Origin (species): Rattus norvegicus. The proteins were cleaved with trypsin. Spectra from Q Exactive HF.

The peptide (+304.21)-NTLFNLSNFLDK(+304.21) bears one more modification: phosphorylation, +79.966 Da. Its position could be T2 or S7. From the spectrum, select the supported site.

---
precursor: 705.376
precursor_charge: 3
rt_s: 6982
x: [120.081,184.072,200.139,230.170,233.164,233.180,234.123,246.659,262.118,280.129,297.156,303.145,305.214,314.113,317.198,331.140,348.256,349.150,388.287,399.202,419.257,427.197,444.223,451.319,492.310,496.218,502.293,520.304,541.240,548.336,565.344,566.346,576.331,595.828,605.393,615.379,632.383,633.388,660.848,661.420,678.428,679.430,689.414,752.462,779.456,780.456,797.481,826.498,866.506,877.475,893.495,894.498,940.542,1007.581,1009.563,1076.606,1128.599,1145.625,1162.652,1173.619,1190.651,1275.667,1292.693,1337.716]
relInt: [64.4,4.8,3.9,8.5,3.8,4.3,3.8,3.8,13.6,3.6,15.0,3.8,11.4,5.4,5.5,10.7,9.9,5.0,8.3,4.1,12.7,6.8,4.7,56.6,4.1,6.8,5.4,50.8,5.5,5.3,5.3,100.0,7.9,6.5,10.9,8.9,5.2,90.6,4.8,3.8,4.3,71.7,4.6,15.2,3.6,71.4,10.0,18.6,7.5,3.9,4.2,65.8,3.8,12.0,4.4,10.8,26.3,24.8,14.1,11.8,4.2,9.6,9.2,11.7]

S7 accounts for b3 at 633.388, b4 at 780.456 and b5 at 894.498, which T2 cannot do. Position of the modification: S7. Written out: (+304.21)-NTLFNLS(+79.97)NFLDK(+304.21).

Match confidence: high
Peak identities: 120.081 imm(F) | 234.123 int FN-CO | 262.118 int FN | 305.214 intact tag | 419.257 b1 | 451.319 y1 | 492.310 a2 | 502.293 b2-H2O | 520.304 b2 | 548.336 y2-H2O | 566.346 y2 | 605.393 a3 | 615.379 b3-H2O | 633.388 b3 | 661.420 y3-H2O | 679.430 y3 | 752.462 a4 | 780.456 b4 | 826.498 y4 | 866.506 a5 | 877.475 b5-NH3 | 894.498 b5 | 940.542 y5 | 1007.581 b6 | 1009.563 y6-H3PO4 | 1076.606 b7-H3PO4 | 1190.651 b8-H3PO4 | 1337.716 b9-H3PO4